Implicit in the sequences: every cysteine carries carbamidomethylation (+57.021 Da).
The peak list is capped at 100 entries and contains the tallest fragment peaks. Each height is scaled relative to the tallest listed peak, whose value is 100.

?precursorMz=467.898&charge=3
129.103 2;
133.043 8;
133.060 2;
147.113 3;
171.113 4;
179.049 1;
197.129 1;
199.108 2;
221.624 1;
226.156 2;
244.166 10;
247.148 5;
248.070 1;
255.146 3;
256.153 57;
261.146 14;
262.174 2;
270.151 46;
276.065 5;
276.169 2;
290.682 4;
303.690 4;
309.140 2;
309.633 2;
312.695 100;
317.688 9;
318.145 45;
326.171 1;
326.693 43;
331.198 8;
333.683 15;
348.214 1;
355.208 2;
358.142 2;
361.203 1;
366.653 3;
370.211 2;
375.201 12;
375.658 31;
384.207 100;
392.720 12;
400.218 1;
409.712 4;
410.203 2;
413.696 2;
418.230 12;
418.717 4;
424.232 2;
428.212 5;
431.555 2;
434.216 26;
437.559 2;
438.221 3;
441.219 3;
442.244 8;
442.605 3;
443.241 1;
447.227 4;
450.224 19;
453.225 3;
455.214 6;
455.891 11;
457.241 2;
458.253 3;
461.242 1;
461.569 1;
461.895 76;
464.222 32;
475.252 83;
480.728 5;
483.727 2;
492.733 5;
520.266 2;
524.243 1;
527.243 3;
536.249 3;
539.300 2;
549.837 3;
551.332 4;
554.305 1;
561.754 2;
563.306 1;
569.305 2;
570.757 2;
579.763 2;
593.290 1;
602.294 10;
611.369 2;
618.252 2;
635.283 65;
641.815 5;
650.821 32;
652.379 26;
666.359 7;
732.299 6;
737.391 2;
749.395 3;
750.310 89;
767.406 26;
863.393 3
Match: TPRSPLDCGSSPK
Posterior probability: 0.99
Alternatives: none
Modified residues: only the fixed ones
Formula: C57H96N18O21S
Monoisotopic mass: 1400.6718 Da
Matched intensity: 75%
Backbone bonds with an ion: 12 of 12
Observed mass: 1400.672 Da
Fragment ions:
- 129.103: y1-18
- 133.043: imm(C(cam))
- 147.113: y1
- 171.113: a2
- 199.108: b2
- 221.624: b4^2
- 226.156: y2-18
- 244.166: y2
- 248.070: internal DC-28
- 261.146: b5-18^2
- 270.151: b5^2
- 276.065: internal DC
- 309.140: y6-18^2
- 309.633: y6-17^2
- 317.688: b6-18^2
- 318.145: y6^2
- 326.171: internal PLD
- 326.693: b6^2
- 331.198: y3
- 355.208: b3
- 366.653: y7-18^2
- 375.201: b7-18^2
- 375.658: y7^2
- 384.207: b7^2
- 400.218: y4-18
- 418.230: y4
- 424.232: b4-18
- 434.216: y12^3
- 442.244: b4
- 455.214: b8-18^2
- 457.241: y5-18
- 461.895: prec-18^3
- 464.222: b8^2
- 475.252: y5
- 480.728: y9^2
- 483.727: b9-18^2
- 492.733: b9^2
- 524.243: y10^2
- 527.243: b10-18^2
- 536.249: b10^2
- 539.300: b5
- 551.332: internal PRSPL
- 570.757: b11-18^2
- 579.763: b11^2
- 593.290: y11-18^2
- 602.294: y11^2
- 618.252: y6-17
- 635.283: y6
- 641.815: y12-18^2
- 650.821: y12^2
- 652.379: b6
- 666.359: internal PRSPLD
- 732.299: y7-18
- 749.395: b7-18
- 750.310: y7
- 767.406: b7
- 863.393: y8

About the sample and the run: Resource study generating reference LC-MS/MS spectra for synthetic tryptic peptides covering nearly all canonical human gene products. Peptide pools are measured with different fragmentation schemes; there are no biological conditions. Fragmentation technique: HCD. Origin: chemical peptide synthesis.